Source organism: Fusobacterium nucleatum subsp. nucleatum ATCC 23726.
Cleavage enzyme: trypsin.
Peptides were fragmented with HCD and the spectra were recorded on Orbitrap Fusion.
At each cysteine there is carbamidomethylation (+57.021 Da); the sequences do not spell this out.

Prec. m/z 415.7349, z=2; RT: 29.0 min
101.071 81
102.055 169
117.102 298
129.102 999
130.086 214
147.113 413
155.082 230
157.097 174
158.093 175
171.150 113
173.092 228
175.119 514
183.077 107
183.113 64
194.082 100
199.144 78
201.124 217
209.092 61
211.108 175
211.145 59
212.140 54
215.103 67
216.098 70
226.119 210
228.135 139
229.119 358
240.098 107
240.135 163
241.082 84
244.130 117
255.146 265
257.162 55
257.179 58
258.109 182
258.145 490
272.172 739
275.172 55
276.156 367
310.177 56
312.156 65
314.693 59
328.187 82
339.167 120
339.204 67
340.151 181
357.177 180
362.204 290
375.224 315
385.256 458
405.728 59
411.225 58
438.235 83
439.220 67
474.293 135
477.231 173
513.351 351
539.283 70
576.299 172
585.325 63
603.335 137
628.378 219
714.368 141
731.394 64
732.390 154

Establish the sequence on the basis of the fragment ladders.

A precursor at m/z 415.7349 with charge 2+ means a neutral mass of 829.455 Da.

y series read C-terminus first; origin at water plus a proton (19.018):
y1 147.113: +128.095 = K
y2 276.156: +129.043 = E
y3 375.224: +99.068 = V
y4 474.293: +99.069 = V
y5 603.335: +129.042 = E
y6 731.394: +128.059 = Q
Last y ion to whole peptide (MH+): 99.07 = V

b ladder (N-terminus first), start = proton (1.007):
b2 228.135: +227.128 = a gap (could be A + R, or L/I + N, or Q + V, in either order)
b3 357.177: +129.042 = E

Matched peptide: VQEVVEK. Calculated mass: 829.455 Da.

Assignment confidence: 99%
Fragment matches:
immonium Q	101.071
immonium E	102.055
y1-H2O	129.102
y1-NH3	130.086
y1	147.113
b2-NH3	211.108
b2	228.135
y2-H2O	258.145
y2	276.156
int. EVV-H2O	310.177
int. EVV	328.187
b3-H2O	339.167
b3-NH3	340.151
b3	357.177
y3	375.224
b4-H2O	438.235
b4-NH3	439.220
y4	474.293
y5-H2O	585.325
y5	603.335
y6-NH3	714.368
y6	731.394